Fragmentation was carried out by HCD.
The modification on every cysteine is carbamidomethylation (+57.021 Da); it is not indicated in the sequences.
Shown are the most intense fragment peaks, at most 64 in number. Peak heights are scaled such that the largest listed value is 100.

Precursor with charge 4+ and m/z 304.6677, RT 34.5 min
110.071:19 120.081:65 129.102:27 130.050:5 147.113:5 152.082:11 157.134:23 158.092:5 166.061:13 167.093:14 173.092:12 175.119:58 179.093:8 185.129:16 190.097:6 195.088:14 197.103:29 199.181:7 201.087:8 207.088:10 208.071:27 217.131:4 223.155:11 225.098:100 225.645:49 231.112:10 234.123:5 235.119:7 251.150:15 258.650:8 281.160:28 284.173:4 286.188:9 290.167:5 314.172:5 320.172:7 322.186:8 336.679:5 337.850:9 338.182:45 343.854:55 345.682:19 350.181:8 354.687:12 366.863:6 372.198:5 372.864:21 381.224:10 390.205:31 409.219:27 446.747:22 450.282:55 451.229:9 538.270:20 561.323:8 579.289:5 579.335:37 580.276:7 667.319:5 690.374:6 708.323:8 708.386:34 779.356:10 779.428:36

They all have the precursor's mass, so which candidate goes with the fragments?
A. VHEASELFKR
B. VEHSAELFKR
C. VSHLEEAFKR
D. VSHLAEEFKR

D, VSHLAEEFKR.

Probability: 99%
Peak labels: y_1+ 175.119; y_3+ 450.282; y_3++ 225.645; y_4++ 290.167; y_5++ 354.687; y_6++ 390.205; y_7++ 446.747; y_8+++ 343.854; y_9+++ 372.864; y_1-NH3+ 158.092; y_2-NH3+ 286.188; y_3-NH3++ 217.131; y_4-H2O++ 281.160; y_5-H2O++ 345.682; int(LA-CO) 157.134; int(AE-CO) 173.092; int(LA) 185.129; int(SH-CO) 197.103; int(AE) 201.087; int(SH-H2O) 207.088; int(HL-CO) 223.155; int(SH) 225.098; int(HL) 251.150; int(LAE) 314.172; int(SHL-H2O) 320.172; int(HLA) 322.186; int(SHL) 338.182; int(SHLA) 409.219; int(HLAE) 451.229; imm H 110.071; imm F 120.081